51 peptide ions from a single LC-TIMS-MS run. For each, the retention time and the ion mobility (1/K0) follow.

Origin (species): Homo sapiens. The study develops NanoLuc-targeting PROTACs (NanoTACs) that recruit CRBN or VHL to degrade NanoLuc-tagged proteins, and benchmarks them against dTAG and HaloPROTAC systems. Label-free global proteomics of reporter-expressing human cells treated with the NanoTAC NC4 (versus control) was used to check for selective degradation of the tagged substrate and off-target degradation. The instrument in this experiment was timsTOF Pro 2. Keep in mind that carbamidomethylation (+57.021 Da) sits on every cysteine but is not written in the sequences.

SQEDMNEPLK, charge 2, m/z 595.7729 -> 1/K0 0.877, RT 40.1 min
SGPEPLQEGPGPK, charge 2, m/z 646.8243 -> 1/K0 0.904, RT 43.4 min
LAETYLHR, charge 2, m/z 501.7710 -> 1/K0 0.839, RT 39.5 min
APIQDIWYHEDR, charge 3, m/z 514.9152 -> 1/K0 0.824, RT 68.6 min
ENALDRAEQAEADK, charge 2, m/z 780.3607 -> 1/K0 0.997, RT 47.2 min
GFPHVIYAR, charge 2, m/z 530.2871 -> 1/K0 0.852, RT 54.5 min
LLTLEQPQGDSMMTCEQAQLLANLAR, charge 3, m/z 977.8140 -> 1/K0 1.125, RT 107.1 min
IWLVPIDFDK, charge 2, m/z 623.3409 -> 1/K0 0.909, RT 104.5 min
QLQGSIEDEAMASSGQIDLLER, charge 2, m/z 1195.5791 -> 1/K0 1.243, RT 95.2 min
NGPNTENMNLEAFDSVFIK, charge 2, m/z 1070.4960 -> 1/K0 1.178, RT 102.6 min
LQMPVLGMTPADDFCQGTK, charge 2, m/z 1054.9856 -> 1/K0 1.185, RT 97.0 min
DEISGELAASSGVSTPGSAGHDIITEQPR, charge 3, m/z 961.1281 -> 1/K0 1.027, RT 81.9 min
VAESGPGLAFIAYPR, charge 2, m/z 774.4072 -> 1/K0 1.126, RT 89.4 min
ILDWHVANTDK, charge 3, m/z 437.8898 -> 1/K0 0.731, RT 58.5 min
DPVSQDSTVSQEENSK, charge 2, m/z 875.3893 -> 1/K0 1.038, RT 41.0 min
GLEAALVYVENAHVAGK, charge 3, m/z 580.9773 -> 1/K0 0.855, RT 90.2 min
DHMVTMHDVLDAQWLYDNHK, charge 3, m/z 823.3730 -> 1/K0 1.013, RT 91.5 min
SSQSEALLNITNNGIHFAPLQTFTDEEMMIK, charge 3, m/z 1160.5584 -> 1/K0 1.126, RT 110.0 min
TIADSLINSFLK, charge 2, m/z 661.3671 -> 1/K0 0.940, RT 106.8 min
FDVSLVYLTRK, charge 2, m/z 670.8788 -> 1/K0 0.960, RT 86.1 min
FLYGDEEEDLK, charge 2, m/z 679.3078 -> 1/K0 0.960, RT 68.8 min
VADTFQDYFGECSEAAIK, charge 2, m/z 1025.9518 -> 1/K0 1.159, RT 91.0 min
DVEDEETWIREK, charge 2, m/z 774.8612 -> 1/K0 1.010, RT 63.1 min
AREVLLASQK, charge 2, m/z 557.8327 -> 1/K0 0.872, RT 17.4 min
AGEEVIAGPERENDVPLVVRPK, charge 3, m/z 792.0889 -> 1/K0 1.011, RT 68.1 min
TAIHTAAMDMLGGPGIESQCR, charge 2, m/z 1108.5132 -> 1/K0 1.186, RT 77.6 min
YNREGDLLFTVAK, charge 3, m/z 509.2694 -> 1/K0 0.771, RT 69.6 min
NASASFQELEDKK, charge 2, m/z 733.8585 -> 1/K0 1.013, RT 46.8 min
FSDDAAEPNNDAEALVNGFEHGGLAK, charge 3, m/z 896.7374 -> 1/K0 1.087, RT 94.5 min
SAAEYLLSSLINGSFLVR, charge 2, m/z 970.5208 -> 1/K0 1.145, RT 117.7 min
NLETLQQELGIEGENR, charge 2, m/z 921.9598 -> 1/K0 1.088, RT 89.1 min
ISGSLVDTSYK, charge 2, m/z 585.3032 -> 1/K0 0.883, RT 53.8 min
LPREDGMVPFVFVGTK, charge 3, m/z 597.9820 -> 1/K0 0.838, RT 92.5 min
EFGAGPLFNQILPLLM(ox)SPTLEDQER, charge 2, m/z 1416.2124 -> 1/K0 1.358, RT 115.7 min
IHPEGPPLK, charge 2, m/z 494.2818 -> 1/K0 0.811, RT 35.8 min
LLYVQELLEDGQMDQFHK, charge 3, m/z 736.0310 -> 1/K0 0.952, RT 101.5 min
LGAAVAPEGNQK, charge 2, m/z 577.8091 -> 1/K0 0.863, RT 35.4 min
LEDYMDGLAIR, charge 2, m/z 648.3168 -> 1/K0 0.924, RT 84.6 min
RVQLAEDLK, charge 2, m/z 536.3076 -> 1/K0 0.848, RT 40.8 min
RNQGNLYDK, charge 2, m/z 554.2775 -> 1/K0 0.851, RT 11.5 min
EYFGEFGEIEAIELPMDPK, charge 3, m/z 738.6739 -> 1/K0 0.990, RT 109.2 min
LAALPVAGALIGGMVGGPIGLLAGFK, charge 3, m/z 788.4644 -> 1/K0 1.043, RT 118.7 min
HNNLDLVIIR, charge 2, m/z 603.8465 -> 1/K0 0.908, RT 68.2 min
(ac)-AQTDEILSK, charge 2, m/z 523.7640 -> 1/K0 0.825, RT 45.4 min
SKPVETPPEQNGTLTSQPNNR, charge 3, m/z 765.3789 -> 1/K0 0.873, RT 42.3 min
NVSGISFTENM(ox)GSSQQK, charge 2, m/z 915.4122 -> 1/K0 1.068, RT 53.9 min
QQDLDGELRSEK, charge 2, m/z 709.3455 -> 1/K0 0.976, RT 39.9 min
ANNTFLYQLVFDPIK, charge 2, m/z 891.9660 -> 1/K0 1.086, RT 109.7 min
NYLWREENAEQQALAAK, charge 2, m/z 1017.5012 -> 1/K0 1.162, RT 70.5 min
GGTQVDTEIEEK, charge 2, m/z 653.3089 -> 1/K0 0.947, RT 41.6 min
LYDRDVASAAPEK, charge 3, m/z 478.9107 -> 1/K0 0.793, RT 41.2 min